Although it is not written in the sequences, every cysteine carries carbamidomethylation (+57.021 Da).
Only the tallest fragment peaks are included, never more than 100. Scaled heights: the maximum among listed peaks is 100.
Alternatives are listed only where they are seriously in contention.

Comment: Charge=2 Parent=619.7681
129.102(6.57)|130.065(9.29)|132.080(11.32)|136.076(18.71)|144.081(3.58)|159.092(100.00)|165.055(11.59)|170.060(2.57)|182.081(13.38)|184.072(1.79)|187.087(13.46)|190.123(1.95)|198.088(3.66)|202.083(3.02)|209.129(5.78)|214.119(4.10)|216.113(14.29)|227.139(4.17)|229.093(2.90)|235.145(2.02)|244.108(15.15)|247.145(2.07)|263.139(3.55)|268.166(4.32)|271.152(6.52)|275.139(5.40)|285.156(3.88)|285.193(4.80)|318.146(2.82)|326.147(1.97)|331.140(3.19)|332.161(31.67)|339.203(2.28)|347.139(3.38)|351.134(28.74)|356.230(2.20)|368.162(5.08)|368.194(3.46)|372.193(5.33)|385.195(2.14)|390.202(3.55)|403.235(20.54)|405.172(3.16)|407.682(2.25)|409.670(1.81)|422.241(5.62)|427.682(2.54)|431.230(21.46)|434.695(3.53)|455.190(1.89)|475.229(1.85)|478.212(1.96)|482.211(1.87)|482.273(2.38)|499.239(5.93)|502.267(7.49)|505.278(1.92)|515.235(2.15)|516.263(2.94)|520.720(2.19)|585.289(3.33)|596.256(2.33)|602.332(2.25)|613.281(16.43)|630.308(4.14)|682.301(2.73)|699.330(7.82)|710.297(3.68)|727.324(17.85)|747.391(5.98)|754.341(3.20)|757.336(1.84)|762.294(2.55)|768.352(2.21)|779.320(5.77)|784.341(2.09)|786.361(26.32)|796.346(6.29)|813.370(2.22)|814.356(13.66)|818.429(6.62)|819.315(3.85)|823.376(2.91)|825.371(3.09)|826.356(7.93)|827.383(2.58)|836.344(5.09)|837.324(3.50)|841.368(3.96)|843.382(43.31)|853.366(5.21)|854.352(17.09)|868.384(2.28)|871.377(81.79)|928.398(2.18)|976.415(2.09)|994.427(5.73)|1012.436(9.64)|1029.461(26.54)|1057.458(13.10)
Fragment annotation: 182.081 is y1 +Y; 368.162 is y2 +W; 854.352 is y7; 271.152 is b3 +GGR; 385.195 is b5 +GG; 499.239 is b6 +N; 613.281 is b7 +N; 727.324 is b8 +N; 814.356 is b9 +S; 407.682 is b9 2+; 871.377 is b10 +G; 1057.458 is b11 +W; 837.324 is y7-NH3; 482.211 is b6-NH3; 596.256 is b7-NH3; 710.297 is b8-NH3; 796.346 is b9-H2O; 853.366 is b10-H2O; 427.682 is b10-NH3 2+; 520.720 is b11-NH3 2+; 585.289 is a7; 699.330 is a8; 786.361 is a9; 843.382 is a10; 1029.461 is a11; 184.072 is int. NS-H2O; 202.083 is int. NS; 216.113 is int. GW-CO; 229.093 is int. NN; 244.108 is int. GW; 331.140 is int. SGW; 136.076 is imm(Y); 159.092 is imm(W)
Peptide call: GGRGGNNNSGWY
Conf.: near certain, 99%
Other possibilities: none
Mods: none; Calculated mass: 1237.5224 Da; Error: -0.6 ppm; Explained intensity: 58%; Bond coverage: 8 of 11; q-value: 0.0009; Protein: RRM domain-containing protein (sqd-1, Q4W5P0); Position in protein: 207-218; Species: Caenorhabditis elegans; Measured neutral mass: 1237.522 Da

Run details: The sample analysed here came from Caenorhabditis elegans. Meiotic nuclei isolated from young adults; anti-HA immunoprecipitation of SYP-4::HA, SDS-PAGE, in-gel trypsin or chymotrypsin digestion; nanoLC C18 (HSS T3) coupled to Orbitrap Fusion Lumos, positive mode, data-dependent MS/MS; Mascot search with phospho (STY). Recorded for this sample: strain: syp-4::ha(ie29); gfp::cosa-1(meIs8); genotype: HA-tagged SYP-4, GFP-tagged COSA-1; material: meiotic nuclei from germline; time: young adult (48 hours after L1); medium: peptone-enriched nematode growth medium with E. coli OP50; treatment: bait: anti-HA antibody (SYP-4::HA); extract: anti-HA immunoprecipitation, in-gel digestion. The protease here was chymotrypsin.